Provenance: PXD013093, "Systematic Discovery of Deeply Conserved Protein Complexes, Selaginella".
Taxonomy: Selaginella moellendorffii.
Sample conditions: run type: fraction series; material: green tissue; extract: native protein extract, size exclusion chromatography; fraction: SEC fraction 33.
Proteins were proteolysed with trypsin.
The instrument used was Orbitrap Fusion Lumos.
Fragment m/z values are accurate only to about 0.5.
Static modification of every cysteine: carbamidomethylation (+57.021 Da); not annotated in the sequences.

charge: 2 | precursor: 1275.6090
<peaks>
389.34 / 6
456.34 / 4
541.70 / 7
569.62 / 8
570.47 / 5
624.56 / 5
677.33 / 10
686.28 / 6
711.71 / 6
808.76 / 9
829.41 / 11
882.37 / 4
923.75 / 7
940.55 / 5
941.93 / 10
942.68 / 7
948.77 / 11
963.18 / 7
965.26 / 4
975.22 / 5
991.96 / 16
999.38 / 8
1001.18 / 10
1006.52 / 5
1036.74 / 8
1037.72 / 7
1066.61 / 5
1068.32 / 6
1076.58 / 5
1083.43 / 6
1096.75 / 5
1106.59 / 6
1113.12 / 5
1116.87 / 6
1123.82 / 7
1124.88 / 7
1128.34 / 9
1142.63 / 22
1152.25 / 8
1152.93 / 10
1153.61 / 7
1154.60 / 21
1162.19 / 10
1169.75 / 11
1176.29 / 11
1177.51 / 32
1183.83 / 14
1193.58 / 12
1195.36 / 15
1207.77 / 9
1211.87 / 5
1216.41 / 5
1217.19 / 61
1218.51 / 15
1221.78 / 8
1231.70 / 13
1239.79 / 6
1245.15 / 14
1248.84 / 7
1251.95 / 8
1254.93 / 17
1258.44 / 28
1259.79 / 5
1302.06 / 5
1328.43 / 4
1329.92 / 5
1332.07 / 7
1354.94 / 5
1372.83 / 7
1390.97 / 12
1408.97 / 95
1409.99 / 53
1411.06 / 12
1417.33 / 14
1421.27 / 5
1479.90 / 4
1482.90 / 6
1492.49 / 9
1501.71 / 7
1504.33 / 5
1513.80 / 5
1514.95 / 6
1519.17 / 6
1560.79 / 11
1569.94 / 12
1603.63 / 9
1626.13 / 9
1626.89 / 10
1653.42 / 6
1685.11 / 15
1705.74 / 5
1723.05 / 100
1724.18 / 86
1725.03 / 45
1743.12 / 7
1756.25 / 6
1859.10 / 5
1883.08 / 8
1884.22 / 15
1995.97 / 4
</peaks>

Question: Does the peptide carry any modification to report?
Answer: No, nothing to report.

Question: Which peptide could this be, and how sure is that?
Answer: VQIVDLCPGCPGAFDLSQEAFAR
Probability correct: 99%
Alternatives: none

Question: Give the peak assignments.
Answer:
* 1723.05 = y16
* 1408.97 = y13
* 1724.18 = y16 13C
* 1409.99 = y13 13C
* 1142.63 = b10
* 1254.93 = y11
* 1183.83 = y10
* 1390.97 = y13-H2O
* 1162.19 = y21++
* 1626.13 = y15
* 808.76 = y7
* 1036.74 = y9
* 1883.08 = y17
* 1221.78 = b11-H2O
* 1743.12 = b16
* 1124.88 = b10-H2O
* 1239.79 = b11
* 1514.95 = b14
* 1211.87 = a11

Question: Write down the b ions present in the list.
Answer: b10, b11, b14 and b16.